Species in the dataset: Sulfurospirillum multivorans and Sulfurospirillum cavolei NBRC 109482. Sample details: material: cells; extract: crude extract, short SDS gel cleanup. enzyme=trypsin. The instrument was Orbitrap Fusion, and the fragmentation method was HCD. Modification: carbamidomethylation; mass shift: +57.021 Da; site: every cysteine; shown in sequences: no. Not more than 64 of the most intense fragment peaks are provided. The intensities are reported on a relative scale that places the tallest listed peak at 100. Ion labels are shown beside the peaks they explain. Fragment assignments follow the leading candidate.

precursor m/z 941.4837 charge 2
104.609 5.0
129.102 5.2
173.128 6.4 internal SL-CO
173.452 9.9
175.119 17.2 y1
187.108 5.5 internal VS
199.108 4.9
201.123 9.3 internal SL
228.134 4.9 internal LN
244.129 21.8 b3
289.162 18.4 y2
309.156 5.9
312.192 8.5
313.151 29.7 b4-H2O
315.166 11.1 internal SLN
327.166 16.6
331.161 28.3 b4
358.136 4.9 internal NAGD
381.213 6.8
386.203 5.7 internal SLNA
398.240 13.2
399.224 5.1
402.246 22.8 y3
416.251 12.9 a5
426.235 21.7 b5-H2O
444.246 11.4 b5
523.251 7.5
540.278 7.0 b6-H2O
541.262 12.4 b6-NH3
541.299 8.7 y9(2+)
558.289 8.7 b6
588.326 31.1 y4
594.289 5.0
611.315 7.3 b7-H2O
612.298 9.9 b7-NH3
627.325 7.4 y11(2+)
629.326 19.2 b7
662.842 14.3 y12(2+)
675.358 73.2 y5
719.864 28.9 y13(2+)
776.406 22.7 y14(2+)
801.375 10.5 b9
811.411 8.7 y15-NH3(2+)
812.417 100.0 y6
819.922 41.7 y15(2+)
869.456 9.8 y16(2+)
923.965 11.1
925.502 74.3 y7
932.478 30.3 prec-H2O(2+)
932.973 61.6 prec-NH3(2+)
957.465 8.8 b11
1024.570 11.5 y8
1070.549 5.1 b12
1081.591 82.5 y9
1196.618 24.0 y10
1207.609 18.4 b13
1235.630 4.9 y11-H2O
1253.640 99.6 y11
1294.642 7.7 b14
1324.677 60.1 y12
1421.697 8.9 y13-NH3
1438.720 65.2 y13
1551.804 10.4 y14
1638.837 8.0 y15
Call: SGVSLNAGDGVIHSWLNR, confident, 99%
Mods: none
Molecular formula: C81H128N26O26
Calculated mass: 1880.9493 Da
Matched intensity: 92%
Protein's organism: Sulfurospirillum multivorans
Neutral mass: 1880.953 Da
Residues the ladder does not order: S1-G2